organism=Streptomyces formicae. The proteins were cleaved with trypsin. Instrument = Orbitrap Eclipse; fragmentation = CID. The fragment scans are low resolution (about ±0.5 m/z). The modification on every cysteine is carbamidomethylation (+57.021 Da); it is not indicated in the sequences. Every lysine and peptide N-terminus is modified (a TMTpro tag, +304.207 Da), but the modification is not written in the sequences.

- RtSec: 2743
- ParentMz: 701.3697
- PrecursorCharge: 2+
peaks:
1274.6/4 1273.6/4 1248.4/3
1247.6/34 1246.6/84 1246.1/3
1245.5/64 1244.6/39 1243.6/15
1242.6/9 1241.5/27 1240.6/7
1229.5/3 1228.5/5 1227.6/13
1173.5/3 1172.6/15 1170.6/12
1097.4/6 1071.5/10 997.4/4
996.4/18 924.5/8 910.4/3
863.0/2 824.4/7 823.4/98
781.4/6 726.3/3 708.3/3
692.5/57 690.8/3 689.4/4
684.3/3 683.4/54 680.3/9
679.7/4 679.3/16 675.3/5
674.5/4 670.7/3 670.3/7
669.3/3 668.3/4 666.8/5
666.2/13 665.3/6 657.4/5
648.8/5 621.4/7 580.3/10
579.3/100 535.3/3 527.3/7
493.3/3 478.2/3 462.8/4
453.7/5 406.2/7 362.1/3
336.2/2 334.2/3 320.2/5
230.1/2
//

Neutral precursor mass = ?
The calculation (m/z − 1.00728) × 2 returns 1400.725 Da.

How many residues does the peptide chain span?
10 residues in total.

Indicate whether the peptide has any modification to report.
No.

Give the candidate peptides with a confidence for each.
- TSQSDTFVGR | 99%

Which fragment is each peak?
b1 at 406.2, y4 at 478.2, b2 at 493.3, y5 at 579.3, y5 M+1 at 580.3, b3 at 621.4, parent-H2O++ at 692.5, b4 at 708.3, y7 at 781.4, b5 at 823.4, b5 M+1 at 824.4, b6 at 924.5, y9 at 996.4, y9 M+1 at 997.4, b7 at 1071.5, b8 at 1170.6, b9 at 1227.6, b9 M+1 at 1228.5

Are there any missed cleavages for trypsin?
It has none.

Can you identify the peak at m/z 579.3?
The signal at m/z 579.3 is annotated y5: the last 5 residues (TFVGR), charge 1+.